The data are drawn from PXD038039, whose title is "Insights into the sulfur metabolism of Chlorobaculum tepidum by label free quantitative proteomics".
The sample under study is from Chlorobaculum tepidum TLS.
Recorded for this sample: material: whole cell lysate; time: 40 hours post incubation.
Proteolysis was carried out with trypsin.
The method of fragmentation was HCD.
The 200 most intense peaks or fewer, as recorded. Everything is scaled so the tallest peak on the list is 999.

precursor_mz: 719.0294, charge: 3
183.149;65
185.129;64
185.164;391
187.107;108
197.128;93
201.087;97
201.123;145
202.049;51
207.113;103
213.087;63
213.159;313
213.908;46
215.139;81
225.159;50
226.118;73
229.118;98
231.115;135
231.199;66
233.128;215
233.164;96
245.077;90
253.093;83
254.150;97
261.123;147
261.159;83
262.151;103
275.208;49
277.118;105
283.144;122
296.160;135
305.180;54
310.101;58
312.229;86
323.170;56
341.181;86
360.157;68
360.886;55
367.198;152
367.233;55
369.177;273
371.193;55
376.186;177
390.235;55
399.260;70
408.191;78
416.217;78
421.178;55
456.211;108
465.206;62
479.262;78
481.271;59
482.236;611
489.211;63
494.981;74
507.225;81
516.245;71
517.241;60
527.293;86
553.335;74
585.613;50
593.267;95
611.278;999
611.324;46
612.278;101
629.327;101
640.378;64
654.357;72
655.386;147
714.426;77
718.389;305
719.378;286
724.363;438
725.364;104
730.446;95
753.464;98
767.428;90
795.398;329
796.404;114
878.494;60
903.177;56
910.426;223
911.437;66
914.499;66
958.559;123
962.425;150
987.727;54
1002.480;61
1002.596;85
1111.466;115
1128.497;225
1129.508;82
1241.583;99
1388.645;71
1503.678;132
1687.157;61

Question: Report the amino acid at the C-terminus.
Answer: Arginine, symbol R.

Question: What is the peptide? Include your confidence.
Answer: {"LVVSPGVDFIW[+31.9898]DAIEGYSR": "90%"}

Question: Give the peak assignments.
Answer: 185.129 [int(AI)]; 185.164 [a2]; 187.107 [int(VS)]; 213.159 [b2]; 233.164 [int(FI-CO)]; 254.150 [int(PGV)]; 261.159 [int(FI)]; 262.151 [y2]; 312.229 [b3]; 341.181 [int(VSPG)]; 369.177 [int(PGVD)]; 371.193 [int(AIEG)]; 376.186 [int(DFI)]; 399.260 [b4]; 408.191 [y3-NH3]; 465.206 [y4-NH3]; 482.236 [y4]; 516.245 [int(PGVDF)]; 553.335 [b6]; 593.267 [y5-H2O]; 611.278 [y5]; 612.278 [y5 M+1]; 629.327 [int(PGVDFI)]; 724.363 [y6]; 725.364 [y6 M+1]; 767.428 [b8]; 795.398 [y7]; 796.404 [y7 M+1]; 910.426 [y8]; 911.437 [y8 M+1]; 914.499 [b9]; 1111.466 [y9-NH3]; 1128.497 [y9]; 1129.508 [y9 M+1]; 1241.583 [y10]; 1388.645 [y11]; 1503.678 [y12]

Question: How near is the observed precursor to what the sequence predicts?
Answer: The computed m/z is 719.0284; the error is therefore +1.4 ppm.